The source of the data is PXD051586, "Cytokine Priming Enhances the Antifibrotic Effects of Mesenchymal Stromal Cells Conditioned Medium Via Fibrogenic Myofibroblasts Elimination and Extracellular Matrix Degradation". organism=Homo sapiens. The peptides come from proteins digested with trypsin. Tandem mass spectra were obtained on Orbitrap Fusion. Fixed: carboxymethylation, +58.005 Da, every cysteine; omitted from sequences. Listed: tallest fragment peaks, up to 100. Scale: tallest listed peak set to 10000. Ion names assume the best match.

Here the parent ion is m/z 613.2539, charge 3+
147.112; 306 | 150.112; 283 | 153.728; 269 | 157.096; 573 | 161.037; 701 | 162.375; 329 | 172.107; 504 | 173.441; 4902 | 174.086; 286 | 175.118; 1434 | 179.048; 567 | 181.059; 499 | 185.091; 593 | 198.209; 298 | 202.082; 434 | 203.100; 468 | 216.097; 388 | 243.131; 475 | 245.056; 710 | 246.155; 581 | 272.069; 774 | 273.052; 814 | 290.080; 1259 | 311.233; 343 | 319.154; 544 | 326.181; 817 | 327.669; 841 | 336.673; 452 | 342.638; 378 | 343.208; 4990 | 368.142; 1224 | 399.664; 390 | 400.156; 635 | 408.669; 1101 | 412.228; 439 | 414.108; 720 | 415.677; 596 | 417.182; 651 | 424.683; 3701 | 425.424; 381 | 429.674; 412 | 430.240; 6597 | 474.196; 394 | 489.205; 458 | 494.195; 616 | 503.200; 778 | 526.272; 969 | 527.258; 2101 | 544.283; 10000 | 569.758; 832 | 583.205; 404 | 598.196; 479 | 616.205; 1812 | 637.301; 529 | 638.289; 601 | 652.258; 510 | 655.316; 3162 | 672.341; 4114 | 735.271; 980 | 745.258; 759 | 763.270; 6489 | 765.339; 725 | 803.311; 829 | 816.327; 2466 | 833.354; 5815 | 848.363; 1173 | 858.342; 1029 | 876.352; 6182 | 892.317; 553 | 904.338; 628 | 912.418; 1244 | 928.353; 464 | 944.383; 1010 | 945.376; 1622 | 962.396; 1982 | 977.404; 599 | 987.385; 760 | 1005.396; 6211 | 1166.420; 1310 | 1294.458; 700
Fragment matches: 175.118 = y1 +R, 246.155 = y2 +A, 343.208 = y3 +P, 172.107 = y3++, 430.240 = y4 +S, 544.283 = y5 +N, 672.341 = y6 +Q, 336.673 = y6++, 833.354 = y7 +C, 417.182 = y7++, 962.396 = y8 +E, 203.100 = b2 +TT, 616.205 = b5 +CHD, 763.270 = b6 +F, 876.352 = b7 +L, 1005.396 = b8 +E, 503.200 = b8++, 1166.420 = b9 +C, 1294.458 = b10 +Q, 326.181 = y3-NH3, 412.228 = y4-H2O, 526.272 = y5-H2O, 527.258 = y5-NH3, 655.316 = y6-NH3, 327.669 = y6-H2O++, 816.327 = y7-NH3, 408.669 = y7-NH3++, 944.383 = y8-H2O, 945.376 = y8-NH3, 185.091 = b2-H2O, 598.196 = b5-H2O, 745.258 = b6-H2O, 858.342 = b7-H2O, 429.674 = b7-H2O++, 987.385 = b8-H2O, 494.195 = b8-H2O++, 735.271 = a6, 848.363 = a7, 977.404 = a8, 174.086 = internal-NS-CO, 202.082 = internal-NS, 243.131 = internal-LE, 290.080 = internal-CQ, 414.108 = internal-CHD
Candidates, best first: {"TTCHDFLECQNSPAR": "99%"}
PTMs: only the fixed ones; Monoisotopic mass: 1836.7407 Da; Precursor mass error: -0.4 ppm; Explained intensity: 76%; Bond coverage: 11 of 14; Species: Homo sapiens; Residues the ladder does not order: C3-D5